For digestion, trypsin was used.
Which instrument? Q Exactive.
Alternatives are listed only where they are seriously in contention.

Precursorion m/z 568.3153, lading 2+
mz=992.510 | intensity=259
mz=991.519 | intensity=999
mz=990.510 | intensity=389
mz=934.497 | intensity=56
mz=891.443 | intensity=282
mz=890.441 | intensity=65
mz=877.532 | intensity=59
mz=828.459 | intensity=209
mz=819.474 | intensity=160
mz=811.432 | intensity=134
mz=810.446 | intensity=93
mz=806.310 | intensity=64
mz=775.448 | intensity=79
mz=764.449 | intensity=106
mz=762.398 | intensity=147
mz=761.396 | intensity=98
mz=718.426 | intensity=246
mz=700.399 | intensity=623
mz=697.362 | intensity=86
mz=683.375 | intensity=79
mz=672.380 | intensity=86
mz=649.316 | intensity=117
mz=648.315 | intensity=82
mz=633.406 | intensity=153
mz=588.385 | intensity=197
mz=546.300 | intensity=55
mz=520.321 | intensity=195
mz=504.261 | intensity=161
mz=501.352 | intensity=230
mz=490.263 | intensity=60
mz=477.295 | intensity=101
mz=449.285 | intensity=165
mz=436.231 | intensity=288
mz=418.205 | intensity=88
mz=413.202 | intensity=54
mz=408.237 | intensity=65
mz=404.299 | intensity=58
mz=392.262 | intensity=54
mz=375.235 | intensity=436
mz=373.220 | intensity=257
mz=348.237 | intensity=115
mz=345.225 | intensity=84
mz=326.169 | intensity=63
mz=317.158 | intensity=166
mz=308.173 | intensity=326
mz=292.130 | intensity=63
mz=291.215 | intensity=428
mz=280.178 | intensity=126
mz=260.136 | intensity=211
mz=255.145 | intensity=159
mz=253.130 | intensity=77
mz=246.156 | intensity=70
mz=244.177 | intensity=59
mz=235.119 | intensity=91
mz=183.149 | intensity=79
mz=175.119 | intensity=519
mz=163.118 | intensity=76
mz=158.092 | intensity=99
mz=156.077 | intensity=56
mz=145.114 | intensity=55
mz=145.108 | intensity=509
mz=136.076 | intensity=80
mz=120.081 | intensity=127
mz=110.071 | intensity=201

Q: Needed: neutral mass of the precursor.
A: The expression (m/z − 1.00728) × 2 evaluates to 1134.616 Da.

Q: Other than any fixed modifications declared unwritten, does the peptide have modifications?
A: Affirmative: an iTRAQ 4-plex tag on the N-terminus.

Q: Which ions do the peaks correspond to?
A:
175.119,y1 +R
375.235,y3 +SI
490.263,y4 +D
700.399,y6 +PI
828.459,y7 +Q
308.173,b1 +[iTRAQ4plex]-Y
436.231,b2 +Q
761.396,b5 +PID
158.092,y1-NH3
683.375,y6-NH3
810.446,y7-H2O
811.432,y7-NH3
280.178,a1
408.237,a2
326.169,internal PID
413.202,internal PIDS
136.076,imm(Y)
145.108,cleaved tag

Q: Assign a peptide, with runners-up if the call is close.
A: [iTRAQ4plex]-YQPIDSIR
Probability: 0.95

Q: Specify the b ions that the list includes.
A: b1, b2 and b5.

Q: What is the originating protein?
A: Anoctamin-10 (Ano10, Q8BH79), residues 194 to 201.

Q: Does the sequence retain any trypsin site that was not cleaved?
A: No site was missed.